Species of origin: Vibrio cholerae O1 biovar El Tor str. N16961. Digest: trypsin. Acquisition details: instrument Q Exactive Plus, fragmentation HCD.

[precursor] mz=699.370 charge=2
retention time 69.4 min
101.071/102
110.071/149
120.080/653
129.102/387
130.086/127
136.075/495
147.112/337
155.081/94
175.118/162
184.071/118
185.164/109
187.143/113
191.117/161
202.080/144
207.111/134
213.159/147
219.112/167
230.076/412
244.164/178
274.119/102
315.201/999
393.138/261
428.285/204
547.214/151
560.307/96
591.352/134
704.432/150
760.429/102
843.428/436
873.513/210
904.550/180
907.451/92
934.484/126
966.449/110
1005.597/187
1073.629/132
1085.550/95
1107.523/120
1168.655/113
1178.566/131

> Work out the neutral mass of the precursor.
1396.725 Da, obtained as 2 × (m/z − 1.00728).

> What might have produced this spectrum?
{"NDYTSLLYIPAK": "very high"}

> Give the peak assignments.
- y1, 147.112
- y3, 315.201
- y4, 428.285
- y5, 591.352
- y6, 704.432
- y8, 904.550
- y9, 1005.597
- y10, 1168.655
- b2, 230.076
- b3, 393.138
- y1-H2O, 129.102
- y1-NH3, 130.086
- a2, 202.080
- imm Y, 136.075

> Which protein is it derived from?
Chaperone protein HtpG (htpG, P22359), residues 280 to 291.

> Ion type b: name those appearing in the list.
b2 and b3.

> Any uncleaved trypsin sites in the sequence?
None.

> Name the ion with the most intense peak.
The ion y3 gives the peak at m/z 315.201; it corresponds to the last 3 residues (PAK), charge 1+.